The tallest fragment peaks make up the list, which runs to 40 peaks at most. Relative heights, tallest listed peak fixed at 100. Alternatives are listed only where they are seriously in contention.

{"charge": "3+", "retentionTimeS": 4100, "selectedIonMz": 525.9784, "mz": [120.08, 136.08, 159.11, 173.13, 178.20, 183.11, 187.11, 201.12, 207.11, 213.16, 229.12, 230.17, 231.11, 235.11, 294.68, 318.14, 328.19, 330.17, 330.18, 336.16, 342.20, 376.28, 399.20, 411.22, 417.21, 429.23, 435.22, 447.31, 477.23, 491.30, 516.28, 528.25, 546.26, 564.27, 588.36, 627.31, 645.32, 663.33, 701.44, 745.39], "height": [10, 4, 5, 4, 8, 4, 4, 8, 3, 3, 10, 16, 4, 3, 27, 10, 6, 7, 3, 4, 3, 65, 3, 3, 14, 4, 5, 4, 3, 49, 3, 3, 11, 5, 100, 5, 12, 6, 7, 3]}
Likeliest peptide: VSFTVEVLLPDK[TMT6plex], probability 0.99
Modifications: a TMT 6/10/11-plex tag on K12 | Formula: C71[13C]4H123N14[15N]O21 | Mass error: +0.7 ppm | Backbone bonds with an ion: 7 of 11 | Source protein: SEC14-like protein 2 (Sec14l2, Q99J08) | Position in protein: 377-388 | Organism: Mus musculus | Precursor neutral mass: 1574.913 Da
Identified fragments: 120.08 imm(F) | 159.11 a2 | 173.13 int(TV-CO) | 183.11 int(TV-H2O) | 187.11 b2 | 201.12 int(TV) | 207.11 int(SF-CO) | 213.16 int(VL) | 229.12 int(VE) | 230.17 intact tag | 235.11 int(SF) | 294.68 y3++ | 318.14 int(SFT-H2O) | 328.19 int(VEV) | 330.17 int(TVE) | 336.16 int(SFT) | 342.20 int(EVL) | 376.28 y1 | 417.21 b4-H2O | 429.23 int(TVEV) | 435.22 b4 | 477.23 int(FTVE) | 491.30 y2 | 516.28 b5-H2O | 588.36 y3 | 645.32 b6-H2O | 663.33 b6 | 701.44 y4

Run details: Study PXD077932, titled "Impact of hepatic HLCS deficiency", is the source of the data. Organism of origin: Mus musculus. The sample: run type: fraction series; material: liver; genotype: Hlcs floxed; time: 24 h fasted; tmt mix: eGFP-injected control and iCre-injected Hlcs liver knockout; fraction: 4. Proteins were digested with trypsin. The instrument in this experiment was Orbitrap Fusion Lumos; ions were fragmented by HCD.